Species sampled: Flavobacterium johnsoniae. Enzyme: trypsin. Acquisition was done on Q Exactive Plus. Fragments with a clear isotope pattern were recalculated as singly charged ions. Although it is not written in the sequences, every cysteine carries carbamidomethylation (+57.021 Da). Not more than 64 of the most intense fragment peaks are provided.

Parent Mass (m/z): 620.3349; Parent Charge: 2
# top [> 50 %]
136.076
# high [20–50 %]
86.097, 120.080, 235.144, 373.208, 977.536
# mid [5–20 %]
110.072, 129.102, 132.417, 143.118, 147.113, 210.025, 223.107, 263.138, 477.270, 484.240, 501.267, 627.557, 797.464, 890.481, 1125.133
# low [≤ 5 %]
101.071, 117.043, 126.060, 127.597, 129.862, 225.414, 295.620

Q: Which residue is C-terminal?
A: Residue: lysine (K).

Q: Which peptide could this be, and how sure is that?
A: VYSYILQPEK 99%

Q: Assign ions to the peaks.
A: 147.113 -> y(1) | 373.208 -> y(3) | 501.267 -> y(4) | 977.536 -> y(8) | 263.138 -> b(2) | 129.102 -> y(1)-H2O | 484.240 -> y(4)-NH3 | 235.144 -> a(2) | 477.270 -> SYIL internal | 86.097 -> imm. L/I | 101.071 -> imm. Q | 136.076 -> imm. Y

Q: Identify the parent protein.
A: Oxygen tolerance (SAMN05444388_10993, A0A1M5S1N8), residues 81 to 90.

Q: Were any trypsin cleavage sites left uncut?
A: None were missed.

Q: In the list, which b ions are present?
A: b2.